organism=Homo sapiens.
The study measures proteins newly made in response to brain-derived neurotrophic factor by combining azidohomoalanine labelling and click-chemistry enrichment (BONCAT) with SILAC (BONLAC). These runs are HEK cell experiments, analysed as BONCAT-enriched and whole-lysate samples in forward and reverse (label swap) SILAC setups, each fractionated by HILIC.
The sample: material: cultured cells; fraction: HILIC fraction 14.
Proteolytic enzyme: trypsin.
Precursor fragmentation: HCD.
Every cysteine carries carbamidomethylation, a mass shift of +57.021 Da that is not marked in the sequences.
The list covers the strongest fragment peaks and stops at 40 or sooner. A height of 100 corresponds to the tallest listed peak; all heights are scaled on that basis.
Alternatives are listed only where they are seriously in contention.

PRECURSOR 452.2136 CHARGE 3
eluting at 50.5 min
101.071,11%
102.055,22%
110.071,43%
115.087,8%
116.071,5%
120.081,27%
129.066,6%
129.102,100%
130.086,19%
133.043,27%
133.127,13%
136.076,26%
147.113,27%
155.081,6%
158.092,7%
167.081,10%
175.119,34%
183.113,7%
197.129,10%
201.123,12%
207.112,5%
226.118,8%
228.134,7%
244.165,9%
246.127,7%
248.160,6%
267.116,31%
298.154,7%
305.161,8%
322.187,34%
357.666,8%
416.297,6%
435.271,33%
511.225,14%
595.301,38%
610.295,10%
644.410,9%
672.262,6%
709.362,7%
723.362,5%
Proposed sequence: QMKEDGACLFR
ID confidence: 99%
PTMs: only the fixed ones; Elemental formula: C56H91N17O18S2; Precursor mass error: +1.5 ppm; Intensity explained: 38%; Bonds covered: 5 of 10; Species: Homo sapiens; Residues the ladder does not order: Q1-D5, G6-A7
Identified fragments:
101.071,11% [a1]
102.055,22% [immonium E]
110.071,43% [none]
115.087,8% [none]
116.071,5% [none]
120.081,27% [immonium F]
129.066,6% [none]
129.102,100% [none]
130.086,19% [none]
133.043,27% [immonium C(cam)]
133.127,13% [none]
136.076,26% [none]
147.113,27% [none]
155.081,6% [none]
158.092,7% [y1-NH3]
167.081,10% [none]
175.119,34% [y1]
183.113,7% [none]
197.129,10% [none]
201.123,12% [none]
207.112,5% [none]
226.118,8% [none]
228.134,7% [none]
244.165,9% [none]
246.127,7% [none]
248.160,6% [none]
267.116,31% [none]
298.154,7% [y4 2+]
305.161,8% [y2-NH3]
322.187,34% [y2]
357.666,8% [none]
416.297,6% [none]
435.271,33% [y3]
511.225,14% [none]
595.301,38% [y4]
610.295,10% [none]
644.410,9% [none]
672.262,6% [b6-NH3]
709.362,7% [none]
723.362,5% [y6]